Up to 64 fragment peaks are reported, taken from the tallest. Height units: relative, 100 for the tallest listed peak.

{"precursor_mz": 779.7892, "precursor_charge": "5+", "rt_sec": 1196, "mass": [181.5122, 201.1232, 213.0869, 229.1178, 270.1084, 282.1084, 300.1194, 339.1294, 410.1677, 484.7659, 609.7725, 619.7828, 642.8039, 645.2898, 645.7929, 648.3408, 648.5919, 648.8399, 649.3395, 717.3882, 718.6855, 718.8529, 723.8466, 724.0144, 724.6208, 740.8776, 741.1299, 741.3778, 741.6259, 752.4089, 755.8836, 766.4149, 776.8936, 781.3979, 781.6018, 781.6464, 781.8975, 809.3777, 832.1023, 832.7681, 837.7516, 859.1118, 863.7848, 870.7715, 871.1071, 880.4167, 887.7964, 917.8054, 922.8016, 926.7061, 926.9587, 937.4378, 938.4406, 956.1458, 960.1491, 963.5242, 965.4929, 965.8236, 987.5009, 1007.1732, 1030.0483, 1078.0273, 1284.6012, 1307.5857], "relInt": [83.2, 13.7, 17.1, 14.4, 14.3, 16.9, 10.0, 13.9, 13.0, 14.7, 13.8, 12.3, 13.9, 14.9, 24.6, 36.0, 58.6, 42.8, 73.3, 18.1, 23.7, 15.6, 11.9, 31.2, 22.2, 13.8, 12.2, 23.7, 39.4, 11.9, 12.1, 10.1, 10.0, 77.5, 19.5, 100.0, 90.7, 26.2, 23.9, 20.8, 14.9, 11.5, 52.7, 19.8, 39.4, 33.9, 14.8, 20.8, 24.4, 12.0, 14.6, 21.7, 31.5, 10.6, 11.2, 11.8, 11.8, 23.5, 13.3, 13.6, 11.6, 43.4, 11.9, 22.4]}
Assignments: b10+ (809.3777), b11+ (880.4167), b12+ (937.4378), b16+ (1307.5857)
Possible identities:
1. VPPSGGAGGEAGPDSAPPTPRDPSDVPFTSPRPAAAAVWR, probability 60%
Precursor neutral mass: 3893.910 Da

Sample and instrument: Species sampled: Chlamydomonas reinhardtii. Experimental condition: strain: CC-4422 (dhc1b-3, mt+); genotype: dhc1b-3 temperature-sensitive dynein-2 heavy chain mutant; material: cilia; treatment: 34 °C for 10 hours, in situ DSSO cross-linking; medium: Tris-acetate-phosphate (TAP); extract: DSSO cross-linked peptides, size exclusion chromatography fraction; fraction: SEC A4. enzyme=trypsin. These spectra were measured on Orbitrap Eclipse.